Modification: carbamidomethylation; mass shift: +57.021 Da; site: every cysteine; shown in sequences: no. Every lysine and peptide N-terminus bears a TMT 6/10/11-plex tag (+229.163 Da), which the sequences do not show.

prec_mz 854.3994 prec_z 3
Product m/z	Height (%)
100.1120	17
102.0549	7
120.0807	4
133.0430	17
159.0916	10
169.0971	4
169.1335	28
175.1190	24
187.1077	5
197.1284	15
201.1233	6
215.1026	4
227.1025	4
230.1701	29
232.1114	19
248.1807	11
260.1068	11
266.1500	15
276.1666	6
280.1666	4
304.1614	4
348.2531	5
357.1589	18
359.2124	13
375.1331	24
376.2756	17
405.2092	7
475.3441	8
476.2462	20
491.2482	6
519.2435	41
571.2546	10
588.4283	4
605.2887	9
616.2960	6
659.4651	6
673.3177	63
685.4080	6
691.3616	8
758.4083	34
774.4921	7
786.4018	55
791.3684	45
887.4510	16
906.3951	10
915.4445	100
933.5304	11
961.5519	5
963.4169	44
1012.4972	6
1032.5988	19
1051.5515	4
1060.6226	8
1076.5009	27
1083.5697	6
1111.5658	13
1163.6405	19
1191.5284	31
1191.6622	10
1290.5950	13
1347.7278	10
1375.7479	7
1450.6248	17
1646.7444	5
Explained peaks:
102.0549 → immonium E
133.0430 → immonium C(cam)
159.0916 → immonium W
169.1335 → internal-PV-CO
175.1190 → y1
187.1077 → internal-VD-CO
197.1284 → internal-PV
215.1026 → internal-VD
227.1025 → internal-EP
230.1701 → intact tag
232.1114 → internal-VC-CO
260.1068 → internal-VC
304.1614 → y2
357.1589 → internal-PVC
359.2124 → b1
375.1331 → internal-CVD
405.2092 → y3
476.2462 → y4
491.2482 → a2
519.2435 → b2
571.2546 → internal-PVCVD
605.2887 → y5
616.2960 → b3
673.3177 → b4
758.4083 → a5
786.4018 → b5
791.3684 → y6
887.4510 → a6
906.3951 → y7
915.4445 → b6
963.4169 → y8
1012.4972 → b7
1076.5009 → y9
1083.5697 → a8
1111.5658 → b8
1191.5284 → y10
1290.5950 → y11
1450.6248 → y12
1646.7444 → y14
Interpretation: ECPGIEPVCVDLGDWEATER
Est. probability: 0.99
Formula: C106[13C]4H170N27[15N]O38S2
Error: -0.5 ppm
Cleavages seen: 19 of 19
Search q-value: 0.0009
Taxon: Homo sapiens
Observed mass: 2560.176 Da
Residues the ladder does not order: none

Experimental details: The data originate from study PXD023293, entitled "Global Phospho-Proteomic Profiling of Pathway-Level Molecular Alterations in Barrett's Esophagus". The sample is from Homo sapiens. The protein sample was treated with trypsin for digestion. The instrument used was Q Exactive HF-X. The software merged each recognised isotope cluster into one peak at charge 1.